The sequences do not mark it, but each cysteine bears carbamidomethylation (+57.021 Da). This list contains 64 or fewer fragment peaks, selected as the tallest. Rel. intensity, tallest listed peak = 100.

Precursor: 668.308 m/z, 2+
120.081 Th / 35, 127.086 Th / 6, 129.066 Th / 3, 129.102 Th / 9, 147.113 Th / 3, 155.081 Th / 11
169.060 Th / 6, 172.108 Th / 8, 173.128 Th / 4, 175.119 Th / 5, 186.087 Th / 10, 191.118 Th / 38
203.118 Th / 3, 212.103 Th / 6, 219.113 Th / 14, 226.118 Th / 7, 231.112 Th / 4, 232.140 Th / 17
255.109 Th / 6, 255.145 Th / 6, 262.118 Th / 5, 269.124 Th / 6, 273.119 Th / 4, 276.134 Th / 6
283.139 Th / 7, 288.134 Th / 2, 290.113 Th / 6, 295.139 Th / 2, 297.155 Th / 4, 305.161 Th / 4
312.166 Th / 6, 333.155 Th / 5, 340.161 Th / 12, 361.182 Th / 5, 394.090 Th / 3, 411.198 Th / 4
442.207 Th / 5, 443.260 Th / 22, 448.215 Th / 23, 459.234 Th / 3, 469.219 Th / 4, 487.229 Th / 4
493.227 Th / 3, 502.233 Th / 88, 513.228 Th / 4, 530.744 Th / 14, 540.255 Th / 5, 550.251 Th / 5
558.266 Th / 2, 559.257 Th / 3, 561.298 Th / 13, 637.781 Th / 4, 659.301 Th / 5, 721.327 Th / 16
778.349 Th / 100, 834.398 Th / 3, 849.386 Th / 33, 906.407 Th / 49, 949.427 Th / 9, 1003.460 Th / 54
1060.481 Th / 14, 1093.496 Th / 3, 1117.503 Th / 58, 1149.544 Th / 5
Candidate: AFGGPGAGCISEGR - 99%
Modifications: only the fixed ones
Monoisotopic mass: 1334.6037 Da
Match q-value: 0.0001
Source protein: Fructosamine-3-kinase (FN3K, Q9H479)
Protein's organism: Homo sapiens
Measured neutral mass: 1334.601 Da
Assignments: {"120.081": "immonium F", "127.086": "int. GP-CO", "129.066": "int. GA", "155.081": "int. GP", "175.119": "y1", "186.087": "int. GAG", "191.118": "a2", "212.103": "int. GGP", "219.113": "b2", "226.118": "int. PGA", "232.140": "y2", "262.118": "int. FGG", "269.124": "int. GGPG", "276.134": "b3", "283.139": "int. GPGA", "305.161": "a4", "333.155": "b4", "361.182": "y3", "448.215": "y4", "459.234": "a6", "469.219": "b6-H2O", "487.229": "b6", "493.227": "y10-H2O++", "502.233": "y10++", "530.744": "y11++", "540.255": "b7-H2O", "550.251": "y12-H2O++", "558.266": "b7", "559.257": "y12++", "561.298": "y5", "659.301": "precursor-H2O++", "721.327": "y6", "778.349": "y7", "849.386": "y8", "906.407": "y9", "1003.460": "y10", "1060.481": "y11", "1117.503": "y12"}

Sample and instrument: Species of origin: Homo sapiens. The sample: material: right atrium biopsy; clinical group: mitral valve regurgitation; fraction: 3. The proteins were cleaved with trypsin. Spectra were acquired by HCD fragmentation; the instrument was Q Exactive.